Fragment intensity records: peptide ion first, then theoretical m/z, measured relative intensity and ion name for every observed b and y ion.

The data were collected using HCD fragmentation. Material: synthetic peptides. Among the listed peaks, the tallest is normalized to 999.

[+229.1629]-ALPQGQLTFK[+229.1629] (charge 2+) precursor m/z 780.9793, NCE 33
[
301.207: 649 "b1"
376.276: 310 "y1"
414.291: 999 "b2"
523.344: 170 "y2"
574.337: 200 "y8²⁺"
624.392: 240 "y3"
630.879: 110 "y9²⁺"
639.403: 70 "b4"
696.424: 30 "b5"
737.476: 140 "y4"
824.483: 120 "b6"
865.534: 40 "y5"
922.556: 190 "y6"
937.567: 80 "b7"
1038.615: 60 "b8"
1050.615: 50 "y7"
1147.667: 739 "y8"
1185.683: 40 "b9"
1260.751: 80 "y9"
]

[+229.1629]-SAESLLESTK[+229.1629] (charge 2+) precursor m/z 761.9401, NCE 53
[
317.202: 999 "b1"
376.276: 200 "y1"
388.239: 490 "b2"
477.323: 50 "y2"
517.282: 769 "b3"
564.355: 60 "y3"
604.314: 500 "b4"
693.398: 10 "y4"
717.398: 100 "b5"
806.482: 10 "y5"
830.482: 30 "b6"
]

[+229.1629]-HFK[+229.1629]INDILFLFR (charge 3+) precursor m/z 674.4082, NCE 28
[
175.119: 324 "y1"
367.229: 216 "b1"
435.271: 27 "y3"
436.281: 189 "b3²⁺"
492.823: 189 "b4²⁺"
514.298: 54 "b2"
549.845: 135 "b5²⁺"
582.340: 54 "y4"
607.358: 999 "b6²⁺"
663.900: 243 "b7²⁺"
695.424: 108 "y5"
720.442: 432 "b8²⁺"
754.464: 135 "y10²⁺"
793.977: 432 "b9²⁺"
808.508: 486 "y6"
827.998: 405 "y11²⁺"
850.519: 243 "b10²⁺"
923.535: 108 "y7"
924.053: 162 "b11²⁺"
1037.578: 135 "y8"
1150.662: 108 "y9"
]

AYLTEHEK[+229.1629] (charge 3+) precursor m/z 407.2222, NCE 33
[
235.108: 150 "b2"
321.692: 999 "y3²⁺"
376.276: 450 "y1"
386.214: 200 "y4²⁺"
436.737: 460 "y5²⁺"
493.279: 669 "y6²⁺"
505.318: 579 "y2"
574.811: 100 "y7²⁺"
642.377: 270 "y3"
771.420: 90 "y4"
872.468: 40 "y5"
]

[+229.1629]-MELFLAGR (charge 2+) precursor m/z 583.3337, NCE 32
[
175.119: 549 "y1"
232.140: 80 "y2"
303.178: 110 "y3"
361.211: 300 "b1"
416.262: 90 "y4"
490.253: 470 "b2"
563.330: 200 "y5"
603.337: 500 "b3"
676.414: 430 "y6"
750.406: 999 "b4"
805.457: 410 "y7"
863.490: 769 "b5"
934.527: 470 "b6"
991.548: 370 "b7"
]

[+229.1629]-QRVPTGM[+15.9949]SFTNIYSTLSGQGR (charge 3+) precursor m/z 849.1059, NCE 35
[
120.081: 220 "imm. F"
175.119: 260 "y1"
232.140: 70 "y2"
257.669: 140 "b2²⁺"
358.229: 90 "b1"
360.199: 30 "y3"
406.253: 40 "b5²⁺"
417.220: 110 "y4"
434.764: 70 "b6²⁺"
504.252: 270 "y5"
508.281: 50 "b7²⁺"
514.330: 100 "b2"
551.797: 70 "b8²⁺"
613.398: 50 "b3"
617.337: 190 "y6"
625.332: 80 "b9²⁺"
675.856: 100 "b10²⁺"
718.384: 270 "y7"
732.877: 340 "b11²⁺"
789.419: 100 "b12²⁺"
805.416: 809 "y8"
868.520: 50 "b6"
870.951: 40 "b13²⁺"
968.480: 999 "y9"
1081.564: 240 "y10"
1102.588: 30 "b8"
1195.607: 310 "y11"
1296.654: 230 "y12"
1443.723: 80 "y13"
1530.755: 60 "y14"
]

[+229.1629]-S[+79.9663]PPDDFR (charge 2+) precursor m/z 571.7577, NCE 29
[
175.119: 90 "y1"
322.187: 999 "y2"
397.169: 639 "b1"
437.214: 130 "y3"
552.241: 10 "y4"
649.294: 10 "y5"
706.301: 70 "b4"
746.347: 539 "y6"
821.328: 330 "b5"
968.396: 10 "b6"
]

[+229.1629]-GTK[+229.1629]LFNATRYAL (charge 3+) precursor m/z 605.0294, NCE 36
[
132.102: 173 "y1"
203.139: 226 "y2"
287.192: 107 "b1"
373.252: 426 "b3²⁺"
388.239: 93 "b2"
429.794: 719 "b4²⁺"
503.328: 693 "b5²⁺"
522.303: 120 "y4"
560.350: 999 "b6²⁺"
595.869: 746 "b7²⁺"
646.392: 533 "b8²⁺"
694.388: 266 "y6"
713.424: 187 "y10²⁺"
763.948: 240 "y11²⁺"
808.431: 320 "y7"
955.500: 293 "y8"
1068.584: 93 "y9"
]

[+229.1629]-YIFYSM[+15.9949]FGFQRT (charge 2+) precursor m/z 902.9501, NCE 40
[
120.066: 10 "y1"
276.167: 50 "y2"
393.234: 999 "b1"
404.225: 40 "y3"
506.318: 559 "b2"
551.294: 20 "y4"
608.315: 60 "y5"
653.386: 360 "b3"
755.383: 80 "y6"
816.449: 150 "b4"
903.481: 150 "b5"
1050.517: 10 "b6"
]